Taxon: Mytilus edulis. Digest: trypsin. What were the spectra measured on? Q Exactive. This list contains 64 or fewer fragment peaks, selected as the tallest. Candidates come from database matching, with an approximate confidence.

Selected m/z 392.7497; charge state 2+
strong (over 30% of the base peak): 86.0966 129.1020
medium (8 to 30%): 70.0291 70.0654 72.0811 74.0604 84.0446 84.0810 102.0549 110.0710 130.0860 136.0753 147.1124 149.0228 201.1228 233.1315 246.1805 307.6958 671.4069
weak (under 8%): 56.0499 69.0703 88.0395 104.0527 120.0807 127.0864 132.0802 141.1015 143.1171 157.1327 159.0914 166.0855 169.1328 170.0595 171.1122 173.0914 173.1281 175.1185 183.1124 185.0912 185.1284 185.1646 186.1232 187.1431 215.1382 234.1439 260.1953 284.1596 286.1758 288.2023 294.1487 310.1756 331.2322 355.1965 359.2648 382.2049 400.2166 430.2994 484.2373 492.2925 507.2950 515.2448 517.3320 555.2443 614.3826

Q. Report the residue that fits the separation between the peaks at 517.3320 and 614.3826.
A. The residue mass of proline (P) is 97.0528, which matches the gap of 97.0506.

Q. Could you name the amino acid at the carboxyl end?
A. K (lysine).

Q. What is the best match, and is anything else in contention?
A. IGPSVAIK (confidence 0.99)

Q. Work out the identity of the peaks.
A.
mz,ion
147.11,y1 +K
260.20,y2 +I
331.23,y3 +A
430.30,y4 +V
517.33,y5 +S
614.38,y6 +P
307.70,y6++
671.41,y7 +G
171.11,b2 +IG
355.20,b4 +PS
129.10,y1-H2O
130.09,y1-NH3
507.30,b6-H2O
143.12,a2
157.13,int. AI-CO
185.09,int. PS
185.13,int. AI
284.16,int. PSV
70.07,imm(P)
72.08,imm(V)
84.08,imm(K-NH3)
86.10,imm(L/I)

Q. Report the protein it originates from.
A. Uncharacterized protein (MEDL_27645, A0A8S3S463), residues 348 to 355 (shared; other genes: 2).

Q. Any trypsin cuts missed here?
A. None present.